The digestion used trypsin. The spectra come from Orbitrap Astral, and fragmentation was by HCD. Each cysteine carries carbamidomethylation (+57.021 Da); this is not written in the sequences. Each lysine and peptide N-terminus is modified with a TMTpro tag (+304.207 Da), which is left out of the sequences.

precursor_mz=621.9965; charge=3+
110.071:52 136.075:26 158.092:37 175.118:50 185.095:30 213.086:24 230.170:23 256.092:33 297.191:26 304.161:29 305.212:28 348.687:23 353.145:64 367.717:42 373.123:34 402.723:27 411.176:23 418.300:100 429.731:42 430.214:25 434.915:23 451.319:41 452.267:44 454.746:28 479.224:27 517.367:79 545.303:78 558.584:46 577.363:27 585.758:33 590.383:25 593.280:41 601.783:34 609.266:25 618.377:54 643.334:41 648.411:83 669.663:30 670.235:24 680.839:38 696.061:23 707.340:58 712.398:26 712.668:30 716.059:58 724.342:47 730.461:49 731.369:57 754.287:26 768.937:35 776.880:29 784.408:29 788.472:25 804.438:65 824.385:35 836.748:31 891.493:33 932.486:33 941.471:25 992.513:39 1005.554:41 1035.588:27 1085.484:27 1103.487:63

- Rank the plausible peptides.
  1. LVMLDEQGEQLER (confidence 0.99)

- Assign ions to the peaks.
  158.09 (y1-NH3); 175.12 (y1); 304.16 (y2); 305.21 (cleaved tag); 418.30 (b1); 430.21 (y7^2); 517.37 (b2); 545.30 (y4); 648.41 (b3); 731.37 (y6); 932.49 (prec^2); 1005.55 (b6); 1085.48 (y9-H2O); 1103.49 (y9)

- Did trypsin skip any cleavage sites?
  No missed sites.